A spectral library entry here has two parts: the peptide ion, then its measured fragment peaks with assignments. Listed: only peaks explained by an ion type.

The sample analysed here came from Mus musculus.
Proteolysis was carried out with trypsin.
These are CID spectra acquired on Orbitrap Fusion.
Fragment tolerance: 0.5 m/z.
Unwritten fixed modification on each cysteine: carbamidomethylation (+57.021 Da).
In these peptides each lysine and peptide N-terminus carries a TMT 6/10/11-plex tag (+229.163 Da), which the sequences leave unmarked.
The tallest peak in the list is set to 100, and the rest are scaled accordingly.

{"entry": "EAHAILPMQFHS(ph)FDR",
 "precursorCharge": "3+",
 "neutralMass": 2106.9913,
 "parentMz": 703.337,
 "Mz": [284.21, 319.85, 376.17, 430.09, 432.92, 574.07, 622.81, 630.68, 638.36, 670.81, 697.49, 751.56, 752.91, 864.78, 967.49, 1146.62, 1244.49],
 "intensity": [6, 4, 14, 3, 6, 13, 13, 2, 5, 100, 2, 5, 3, 12, 3, 7, 6],
 "ann": ["b_3++", "b_4++", "b_5++", "b_2+", "b_6++", "y_9-H3PO4++ or y_8++", "y_9++", "y_10-H3PO4++", "b_4+", "parent-H3PO4+++", "parent-H2O+++", "b_5+", "b_11++", "b_6+", "b_14++", "y_9-H3PO4+", "y_9+"]}
Match confidence: secure, 99%